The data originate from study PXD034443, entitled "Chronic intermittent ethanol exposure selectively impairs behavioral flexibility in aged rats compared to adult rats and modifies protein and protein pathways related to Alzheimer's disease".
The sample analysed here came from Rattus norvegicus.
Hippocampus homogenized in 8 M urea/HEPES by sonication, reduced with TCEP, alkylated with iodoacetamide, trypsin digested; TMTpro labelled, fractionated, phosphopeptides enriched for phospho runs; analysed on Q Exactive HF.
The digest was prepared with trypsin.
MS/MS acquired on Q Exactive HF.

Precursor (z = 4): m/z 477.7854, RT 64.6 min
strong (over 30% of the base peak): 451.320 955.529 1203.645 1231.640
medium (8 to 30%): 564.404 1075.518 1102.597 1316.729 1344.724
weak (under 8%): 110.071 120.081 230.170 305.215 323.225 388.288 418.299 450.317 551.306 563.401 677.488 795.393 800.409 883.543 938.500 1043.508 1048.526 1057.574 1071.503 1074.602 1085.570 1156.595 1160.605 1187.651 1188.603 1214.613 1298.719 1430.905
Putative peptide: (+304.21)-LHREDFEIIK(+304.21)
Match confidence: 55%
Alternative assignments: (+304.21)-LHREDFEILK(+304.21) (40%)
Marked peaks for the first candidate: [(451.320, "y1"), (564.404, "y2"), (677.488, "y3"), (418.299, "b1"), (955.529, "b5"), (1102.597, "b6"), (1231.640, "b7"), (1344.724, "b8"), (938.500, "b5-NH3"), (1085.570, "b6-NH3"), (1214.613, "b7-NH3"), (1074.602, "a6"), (1203.645, "a7"), (1316.729, "a8"), (110.071, "immonium H"), (120.081, "immonium F"), (305.215, "whole tag")]